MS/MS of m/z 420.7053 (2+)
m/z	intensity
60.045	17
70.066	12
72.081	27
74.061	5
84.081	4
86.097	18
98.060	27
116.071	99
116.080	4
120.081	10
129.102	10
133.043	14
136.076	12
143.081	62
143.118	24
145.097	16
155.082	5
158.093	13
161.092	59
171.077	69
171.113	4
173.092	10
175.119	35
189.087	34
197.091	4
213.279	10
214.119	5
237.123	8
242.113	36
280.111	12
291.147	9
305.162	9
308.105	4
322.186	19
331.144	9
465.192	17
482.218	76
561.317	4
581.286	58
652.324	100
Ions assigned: 175.119 (y1 +R), 322.186 (y2 +F), 482.218 (y3 +C(+57.02)), 581.286 (y4 +V), 291.147 (y4^2), 652.324 (y5 +A), 189.087 (b2 +ST), 158.093 (y1-NH3), 305.162 (y2-NH3), 465.192 (y3-NH3), 171.077 (b2-H2O), 242.113 (b3-H2O), 60.045 (a1), 161.092 (a2), 143.118 (int AV-CO), 145.097 (int TA-CO), 155.082 (int TA-H2O), 171.113 (int AV), 173.092 (int TA), 280.111 (int C(+57.02)F-CO), 308.105 (int C(+57.02)F), 331.144 (int AVC(+57.02)), 72.081 (immonium V), 74.061 (immonium T), 120.081 (immonium F), 133.043 (immonium C(cam))
Proposed peptide: STAVC(+57.02)FR - 0.99
Modifications: carbamidomethylation on C5
Precursor error: +0.1 ppm
Bonds covered: 5 of 6
Source protein: Salivary lipocalin (DPMN_165829, A0A9D4IX11)
Protein positions: 72-78
Residues whose order the peaks leave open: S1-T2

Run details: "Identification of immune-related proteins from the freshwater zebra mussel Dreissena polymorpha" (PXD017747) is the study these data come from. The sample analysed here came from Dreissena polymorpha. The study looks for immune proteins of the zebra mussel Dreissena polymorpha by exposing pooled hemolymph ex vivo for 4 h to the protozoan Cryptosporidium parvum or to RNA poly I:C (a virus mimic), against unexposed controls. Hemocytes and plasma were analysed separately by label-free shotgun proteomics, with five replicates per condition and compartment. Digestion: trypsin. MS/MS acquired on Q Exactive HF.